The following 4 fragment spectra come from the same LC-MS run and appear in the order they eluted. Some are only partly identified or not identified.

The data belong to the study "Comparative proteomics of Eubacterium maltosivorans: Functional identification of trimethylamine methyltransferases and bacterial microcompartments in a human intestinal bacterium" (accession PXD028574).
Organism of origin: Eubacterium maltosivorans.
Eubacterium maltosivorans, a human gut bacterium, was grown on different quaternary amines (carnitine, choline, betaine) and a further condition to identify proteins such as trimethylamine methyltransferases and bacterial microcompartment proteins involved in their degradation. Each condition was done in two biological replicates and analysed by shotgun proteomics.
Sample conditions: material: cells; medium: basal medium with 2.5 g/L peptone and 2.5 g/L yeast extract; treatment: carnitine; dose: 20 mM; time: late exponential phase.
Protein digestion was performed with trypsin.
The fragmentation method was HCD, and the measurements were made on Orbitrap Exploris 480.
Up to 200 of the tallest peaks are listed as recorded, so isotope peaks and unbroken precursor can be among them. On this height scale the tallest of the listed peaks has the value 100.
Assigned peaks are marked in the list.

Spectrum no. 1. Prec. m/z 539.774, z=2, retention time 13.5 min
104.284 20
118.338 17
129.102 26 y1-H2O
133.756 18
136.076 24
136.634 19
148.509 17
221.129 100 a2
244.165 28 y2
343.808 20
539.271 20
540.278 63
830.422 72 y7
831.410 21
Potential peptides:
1. TFSEIEQPK	moderate

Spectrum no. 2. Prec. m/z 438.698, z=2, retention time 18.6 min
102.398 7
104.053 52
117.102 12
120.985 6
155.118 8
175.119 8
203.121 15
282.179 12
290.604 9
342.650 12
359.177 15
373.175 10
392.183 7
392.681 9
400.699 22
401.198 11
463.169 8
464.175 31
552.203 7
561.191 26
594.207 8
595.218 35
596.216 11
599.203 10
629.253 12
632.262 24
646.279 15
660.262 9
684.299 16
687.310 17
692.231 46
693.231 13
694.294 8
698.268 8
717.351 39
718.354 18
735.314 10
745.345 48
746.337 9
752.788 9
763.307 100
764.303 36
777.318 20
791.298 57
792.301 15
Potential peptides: none found

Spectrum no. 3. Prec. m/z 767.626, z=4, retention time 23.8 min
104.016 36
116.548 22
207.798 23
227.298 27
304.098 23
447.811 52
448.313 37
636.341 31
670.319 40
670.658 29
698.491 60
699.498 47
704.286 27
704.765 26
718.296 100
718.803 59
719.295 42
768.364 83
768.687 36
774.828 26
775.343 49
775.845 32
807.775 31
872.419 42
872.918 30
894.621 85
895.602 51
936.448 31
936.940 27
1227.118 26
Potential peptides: none found

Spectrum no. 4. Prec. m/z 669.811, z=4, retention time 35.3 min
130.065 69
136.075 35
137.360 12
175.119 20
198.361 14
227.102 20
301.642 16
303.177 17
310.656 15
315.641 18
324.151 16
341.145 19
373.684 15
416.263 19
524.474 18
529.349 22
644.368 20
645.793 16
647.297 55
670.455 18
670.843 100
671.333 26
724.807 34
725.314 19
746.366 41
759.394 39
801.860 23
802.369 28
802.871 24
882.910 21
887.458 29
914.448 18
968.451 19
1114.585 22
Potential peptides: no peptide assigned